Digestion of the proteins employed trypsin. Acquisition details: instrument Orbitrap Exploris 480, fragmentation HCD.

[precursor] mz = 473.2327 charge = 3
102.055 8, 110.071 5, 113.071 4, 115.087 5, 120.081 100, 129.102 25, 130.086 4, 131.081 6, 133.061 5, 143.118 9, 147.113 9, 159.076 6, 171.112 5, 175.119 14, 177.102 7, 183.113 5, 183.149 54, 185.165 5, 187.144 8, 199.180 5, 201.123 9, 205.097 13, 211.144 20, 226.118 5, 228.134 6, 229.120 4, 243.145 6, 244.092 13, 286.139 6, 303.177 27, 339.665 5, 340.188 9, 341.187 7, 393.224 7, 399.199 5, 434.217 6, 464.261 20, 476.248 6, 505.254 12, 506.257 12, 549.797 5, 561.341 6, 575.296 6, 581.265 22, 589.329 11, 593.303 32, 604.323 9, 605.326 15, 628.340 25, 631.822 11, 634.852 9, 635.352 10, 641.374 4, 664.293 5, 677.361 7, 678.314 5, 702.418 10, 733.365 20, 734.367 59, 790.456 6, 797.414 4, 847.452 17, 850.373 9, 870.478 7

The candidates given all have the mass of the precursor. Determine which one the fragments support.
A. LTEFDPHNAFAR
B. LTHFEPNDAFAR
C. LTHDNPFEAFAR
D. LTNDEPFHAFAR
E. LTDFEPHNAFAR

The answer is C. The b and y ions that match come to 3 for A, 3 for B, 7 for C, 3 for D and 3 for E.

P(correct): 99%
Explained peaks: {"102.055": "imm. E", "110.071": "imm. H", "120.081": "imm. F", "175.119": "y1", "187.144": "a2", "339.665": "b6^2+", "393.224": "y3", "464.261": "y4", "575.296": "y5-18", "581.265": "b5", "593.303": "y5", "678.314": "b6"}